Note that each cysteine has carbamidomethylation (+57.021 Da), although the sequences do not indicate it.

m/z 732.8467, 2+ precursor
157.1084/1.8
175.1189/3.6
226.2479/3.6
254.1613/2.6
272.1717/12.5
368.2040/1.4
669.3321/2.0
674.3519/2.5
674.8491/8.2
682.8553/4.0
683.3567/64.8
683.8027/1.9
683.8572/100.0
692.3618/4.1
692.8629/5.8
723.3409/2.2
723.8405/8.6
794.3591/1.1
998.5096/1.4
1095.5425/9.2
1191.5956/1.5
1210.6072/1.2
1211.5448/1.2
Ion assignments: 157.1084 y1-H2O, 175.1189 y1, 254.1613 b2, 272.1717 y2, 683.8572 prec-H3PO4(2+), 723.8405 prec-H2O(2+), 1095.5425 b11-H3PO4, 1210.6072 y12-H3PO4, 1211.5448 y11
Interpretation: RPTSSPLSAES[Phospho]PR 50% / RPTSS[Phospho]PLSAESPR 20% / RPTS[Phospho]SPLSAESPR 10% / RPTSSPLS[Phospho]AESPR 10%
Measured neutral mass: 1463.679 Da

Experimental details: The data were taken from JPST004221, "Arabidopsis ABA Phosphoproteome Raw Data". The sample analysed here came from Arabidopsis thaliana. Sample conditions: strain: Col-0; genotype: wild type; material: shoot; treatment: abscisic acid (ABA); dose: 50 µM; time: 90 min; extract: phosphopeptide enrichment (HAMMOC). Proteolysis was carried out with trypsin. Mass spectrometer: Q Exactive. Fragmentation method: HCD.